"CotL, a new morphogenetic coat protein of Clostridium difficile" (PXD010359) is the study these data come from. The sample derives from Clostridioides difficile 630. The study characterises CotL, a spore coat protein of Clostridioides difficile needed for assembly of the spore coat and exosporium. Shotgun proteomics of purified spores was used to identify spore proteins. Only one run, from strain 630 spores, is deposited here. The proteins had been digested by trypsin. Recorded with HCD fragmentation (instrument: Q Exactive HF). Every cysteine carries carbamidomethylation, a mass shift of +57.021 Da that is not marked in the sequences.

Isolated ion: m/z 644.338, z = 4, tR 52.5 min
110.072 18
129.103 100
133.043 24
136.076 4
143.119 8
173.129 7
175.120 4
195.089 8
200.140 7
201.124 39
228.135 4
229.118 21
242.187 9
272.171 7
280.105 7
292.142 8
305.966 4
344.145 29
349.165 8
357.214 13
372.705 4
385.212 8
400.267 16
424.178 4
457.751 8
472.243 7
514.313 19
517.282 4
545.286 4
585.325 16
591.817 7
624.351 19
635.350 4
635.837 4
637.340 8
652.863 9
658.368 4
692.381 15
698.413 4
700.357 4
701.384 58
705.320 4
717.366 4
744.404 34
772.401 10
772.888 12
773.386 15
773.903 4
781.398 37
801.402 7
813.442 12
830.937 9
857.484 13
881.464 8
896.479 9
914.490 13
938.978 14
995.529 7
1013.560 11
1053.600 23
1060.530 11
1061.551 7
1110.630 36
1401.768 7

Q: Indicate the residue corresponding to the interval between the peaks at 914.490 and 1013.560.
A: A residue mass of 99.068, that of valine (V), matches the observed gap of 99.070.

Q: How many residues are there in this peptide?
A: The peptide is 23 residues long.

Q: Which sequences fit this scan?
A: IKDLDIDTVCPGHGPVLTENPRK
Probability: 0.99

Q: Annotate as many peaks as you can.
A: 110.072 [imm H] | 129.103 [y(1)-18] | 133.043 [imm C(cam)] | 173.129 [int(TV-28)] | 195.089 [int(GH)] | 201.124 [int(TV)] | 229.118 [int(DL)] | 242.187 [b(2)] | 292.142 [int(PGH)] | 344.145 [int(DLD)] | 349.165 [int(PGHG)] | 357.214 [b(3)] | 372.705 [y(6)^2+] | 400.267 [y(3)] | 457.751 [b(8)^2+] | 472.243 [int(KDLD)] | 514.313 [y(4)] | 545.286 [int(PGHGPV)] | 585.325 [b(5)] | 624.351 [y(11)^2+] | 652.863 [y(12)^2+] | 692.381 [y(13)-18^2+] | 698.413 [b(6)] | 701.384 [y(13)^2+] | 744.404 [y(6)] | 772.401 [y(14)-18^2+] | 772.888 [y(14)-17^2+] | 773.386 [y(14)-17^2+ 13C] | 781.398 [y(14)^2+] | 801.402 [b(15)-17^2+] | 813.442 [b(7)] | 830.937 [y(15)^2+] | 857.484 [y(7)] | 881.464 [y(16)^2+] | 896.479 [b(8)-18] | 914.490 [b(8)] | 938.978 [y(17)^2+] | 995.529 [y(18)^2+] | 1013.560 [b(9)] | 1053.600 [y(9)] | 1110.630 [y(10)] | 1401.768 [y(13)]

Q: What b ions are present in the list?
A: b2, b3, b5, b6, b7, b8 and b9.

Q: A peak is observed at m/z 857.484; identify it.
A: m/z 857.484 is identified as y(7), representing the last 7 residues (LTENPRK), charge 1+.

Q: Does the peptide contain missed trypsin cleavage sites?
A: The missed-cleavage count is 2, with no cut after K2 and R22.